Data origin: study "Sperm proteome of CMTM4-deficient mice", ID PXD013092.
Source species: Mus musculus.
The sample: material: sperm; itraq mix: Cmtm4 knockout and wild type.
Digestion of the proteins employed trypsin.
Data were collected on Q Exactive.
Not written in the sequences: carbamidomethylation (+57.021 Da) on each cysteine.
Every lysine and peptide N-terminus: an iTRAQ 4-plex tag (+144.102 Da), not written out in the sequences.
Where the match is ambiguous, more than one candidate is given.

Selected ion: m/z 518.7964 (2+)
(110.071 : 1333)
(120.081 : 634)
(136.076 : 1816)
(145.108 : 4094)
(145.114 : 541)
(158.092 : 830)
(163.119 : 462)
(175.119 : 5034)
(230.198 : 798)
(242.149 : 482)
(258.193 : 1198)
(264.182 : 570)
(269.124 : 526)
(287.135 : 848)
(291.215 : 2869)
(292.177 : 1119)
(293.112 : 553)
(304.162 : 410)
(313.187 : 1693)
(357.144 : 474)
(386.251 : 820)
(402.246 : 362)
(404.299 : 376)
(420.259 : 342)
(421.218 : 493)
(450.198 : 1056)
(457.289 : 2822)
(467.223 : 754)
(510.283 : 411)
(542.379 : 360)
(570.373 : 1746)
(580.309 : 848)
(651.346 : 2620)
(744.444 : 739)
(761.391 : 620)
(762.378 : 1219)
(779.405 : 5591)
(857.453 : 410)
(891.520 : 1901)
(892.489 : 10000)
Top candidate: LQALYER (99%)
Molecular formula: C44[13C]3H77N12[15N]O13 | Mass error: -5.0 ppm | Share of listed intensity explained: 60% | Backbone bonds with an ion: 6 of 6 | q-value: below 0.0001 | Protein match: L-2-hydroxyglutarate dehydrogenase, mitochondrial (L2hgdh, Q91YP0) | Position in protein: 150-156 | Species: Mus musculus | Observed mass: 1035.578 Da
Marked peaks: 136.076 imm Y, 145.108 tag ion, 158.092 y1-NH3, 175.119 y1, 230.198 a1, 258.193 b1, 287.135 y2-NH3, 293.112 internal-YE, 304.162 y2, 313.187 internal-QAL, 386.251 b2, 450.198 y3-NH3, 457.289 b3, 467.223 y3, 510.283 precursor-NH3++, 542.379 a4, 570.373 b4, 580.309 y4, 651.346 y5, 761.391 y6-H2O, 762.378 y6-NH3, 779.405 y6